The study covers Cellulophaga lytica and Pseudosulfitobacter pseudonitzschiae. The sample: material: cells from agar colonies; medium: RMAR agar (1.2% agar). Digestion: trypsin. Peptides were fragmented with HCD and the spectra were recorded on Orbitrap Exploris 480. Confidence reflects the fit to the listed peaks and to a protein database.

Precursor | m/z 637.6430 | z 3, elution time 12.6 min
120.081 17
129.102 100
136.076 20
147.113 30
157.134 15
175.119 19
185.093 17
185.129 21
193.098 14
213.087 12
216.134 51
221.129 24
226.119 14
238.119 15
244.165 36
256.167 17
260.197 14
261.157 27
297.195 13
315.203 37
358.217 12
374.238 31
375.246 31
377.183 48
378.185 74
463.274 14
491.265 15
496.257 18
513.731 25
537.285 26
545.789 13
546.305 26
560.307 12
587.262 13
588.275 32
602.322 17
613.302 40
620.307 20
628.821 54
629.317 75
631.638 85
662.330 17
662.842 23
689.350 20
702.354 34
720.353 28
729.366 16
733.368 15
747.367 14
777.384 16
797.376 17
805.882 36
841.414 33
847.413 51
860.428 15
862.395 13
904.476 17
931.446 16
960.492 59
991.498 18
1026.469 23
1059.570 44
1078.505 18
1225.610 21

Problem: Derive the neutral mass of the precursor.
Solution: Computed: 1909.907 Da. Method: (m/z − 1.00728) × 3.

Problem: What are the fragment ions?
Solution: y1-18 (129.102) | precursor-18^3 (631.638) | y12^2 (613.302) | y16^2 (805.882) | y2 (244.165) | y17^2 (841.414) | y1 (147.113) | y14^2 (720.353) | y13^2 (662.842) | y12 (1225.610) | y7 (689.350) | y10 (991.498) | y10^2 (496.257) | Imm-F (120.081) | y9 (904.476) | y16-17^2 (797.376) | y15^2 (777.384) | b2-17 (213.087) | y6 (560.307)

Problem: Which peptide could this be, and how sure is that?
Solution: QTAGNDVSFSSKEGATSPK (prob. 99%)

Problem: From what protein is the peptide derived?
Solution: Carbohydrate binding family 6 (Celly_3114, F0RDX6, Cellulophaga lytica), residues 770 to 788.

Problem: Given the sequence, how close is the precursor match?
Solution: We calculate m/z 637.6412, so the error is +2.8 ppm.

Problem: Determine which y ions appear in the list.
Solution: y1, y2, y6, y7, y9, y10, y12, y13, y14, y15, y16 and y17.